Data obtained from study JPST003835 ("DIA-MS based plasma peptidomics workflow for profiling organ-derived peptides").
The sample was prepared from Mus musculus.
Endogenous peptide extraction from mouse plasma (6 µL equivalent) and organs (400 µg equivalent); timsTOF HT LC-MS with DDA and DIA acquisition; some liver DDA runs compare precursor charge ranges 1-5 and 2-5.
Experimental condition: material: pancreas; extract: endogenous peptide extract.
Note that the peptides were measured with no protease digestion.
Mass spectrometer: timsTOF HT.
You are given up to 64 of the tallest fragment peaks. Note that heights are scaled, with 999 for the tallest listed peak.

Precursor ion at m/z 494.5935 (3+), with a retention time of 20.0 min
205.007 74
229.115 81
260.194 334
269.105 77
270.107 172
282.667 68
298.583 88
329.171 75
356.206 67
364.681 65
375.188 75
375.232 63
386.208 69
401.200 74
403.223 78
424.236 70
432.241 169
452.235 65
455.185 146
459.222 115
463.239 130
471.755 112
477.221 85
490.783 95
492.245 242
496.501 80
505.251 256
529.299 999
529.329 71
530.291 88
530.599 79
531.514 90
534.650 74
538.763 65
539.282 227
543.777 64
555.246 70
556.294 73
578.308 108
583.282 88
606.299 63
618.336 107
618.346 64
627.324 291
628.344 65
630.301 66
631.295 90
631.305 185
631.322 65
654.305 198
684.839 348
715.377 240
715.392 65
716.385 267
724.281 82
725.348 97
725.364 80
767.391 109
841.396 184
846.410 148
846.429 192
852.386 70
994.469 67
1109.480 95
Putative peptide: LDAAKHMWPGDIK (99%)
Modifications: none
Formula: C67H104N18O18S
Theoretical neutral mass: 1480.7497 Da
Precursor error: +6.1 ppm
Bonds covered: 9 of 12
Ions assigned:
- 260.194: y2 +IK
- 432.241: y4 +GD
- 529.299: y5 +P
- 715.377: y6 +W
- 846.410: y7 +M
- 492.245: y8++ +H
- 556.294: y9++ +K
- 627.324: y11++ +AA
- 684.839: y12++ +D
- 229.115: b2 +LD
- 767.391: b7
- 618.336: b6-H2O
- 375.188: b7-H2O++
- 270.107: internal-PGD
- 455.185: internal-HMW
- 583.282: internal-KHMW